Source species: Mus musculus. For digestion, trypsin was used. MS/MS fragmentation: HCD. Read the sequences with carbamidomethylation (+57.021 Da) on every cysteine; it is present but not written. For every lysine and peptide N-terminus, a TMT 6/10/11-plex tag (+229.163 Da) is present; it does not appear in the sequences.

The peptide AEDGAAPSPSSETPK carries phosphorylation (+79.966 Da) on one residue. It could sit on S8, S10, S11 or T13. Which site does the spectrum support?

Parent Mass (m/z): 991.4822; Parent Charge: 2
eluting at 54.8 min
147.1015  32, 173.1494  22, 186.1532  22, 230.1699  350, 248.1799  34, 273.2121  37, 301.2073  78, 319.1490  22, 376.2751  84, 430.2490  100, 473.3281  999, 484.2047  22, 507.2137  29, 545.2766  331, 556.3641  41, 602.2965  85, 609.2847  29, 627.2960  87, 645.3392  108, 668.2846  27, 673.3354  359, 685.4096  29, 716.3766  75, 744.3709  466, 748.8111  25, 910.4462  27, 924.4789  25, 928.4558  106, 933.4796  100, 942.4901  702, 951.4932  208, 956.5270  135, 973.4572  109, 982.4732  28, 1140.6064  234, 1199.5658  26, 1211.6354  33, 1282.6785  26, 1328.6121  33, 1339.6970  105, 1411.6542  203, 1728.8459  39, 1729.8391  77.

b11 at 1199.5658 and b12 at 1328.6121 can be explained by T13 but not by S11. T13 accounts for b11 at 1199.5658 and b12 at 1328.6121, which S10 cannot do. Compatible with b8 at 928.4558, b11 at 1199.5658 and b12 at 1328.6121: T13. Not compatible: S8. The site of modification is T13; the peptide is AEDGAAPSPSSET(+79.97)PK.

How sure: 0.99
What each peak is: y2 (473.3281); prec-H3PO4 2+ (942.4901); b6 (744.3709); b5 (673.3354); cleaved tag (230.1699); b3 (545.2766); y9-H3PO4 (1140.6064); b13-H3PO4 (1411.6542); y7-H3PO4 (956.5270); a5 (645.3392); b8 (928.4558); y12-H3PO4 (1339.6970); b2 (430.2490); b4 (602.2965); y1 (376.2751); b1 (301.2073); a6 (716.3766); y3-H3PO4 (556.3641); a1 (273.2121); b12 (1328.6121); y10-H3PO4 (1211.6354); y4-H3PO4 (685.4096); prec-H2O 2+ (982.4732); b8-H2O (910.4462); y11-H3PO4 (1282.6785); b11 (1199.5658)